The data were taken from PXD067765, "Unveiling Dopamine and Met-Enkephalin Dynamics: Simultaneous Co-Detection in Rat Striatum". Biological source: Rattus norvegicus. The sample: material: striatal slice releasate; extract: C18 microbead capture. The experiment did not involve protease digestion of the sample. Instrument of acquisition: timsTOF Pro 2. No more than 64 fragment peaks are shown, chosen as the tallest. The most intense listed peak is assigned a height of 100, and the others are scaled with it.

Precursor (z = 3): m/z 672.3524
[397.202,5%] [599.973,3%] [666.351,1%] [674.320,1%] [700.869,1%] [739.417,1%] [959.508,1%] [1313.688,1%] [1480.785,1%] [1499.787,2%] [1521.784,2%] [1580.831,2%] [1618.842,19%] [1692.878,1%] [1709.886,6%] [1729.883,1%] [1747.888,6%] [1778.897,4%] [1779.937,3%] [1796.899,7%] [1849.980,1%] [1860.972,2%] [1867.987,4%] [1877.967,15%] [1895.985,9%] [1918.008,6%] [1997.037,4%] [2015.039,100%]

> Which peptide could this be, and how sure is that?
PGLEPPVAQRLPSHTESVT
ID confidence: 0.99

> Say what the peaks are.
y14 = 1521.784, y15 = 1618.842, y16 = 1747.888, y17 = 1860.972, y18 = 1918.008, y18++ = 959.508, b4 = 397.202, b15 = 1580.831, b16 = 1709.886, b17 = 1796.899, b18 = 1895.985, y16-H2O = 1729.883, b16-NH3 = 1692.878, b17-H2O = 1778.897, b17-NH3 = 1779.937, b18-H2O = 1877.967, a18 = 1867.987, prec-H2O+++ = 666.351, prec = 2015.039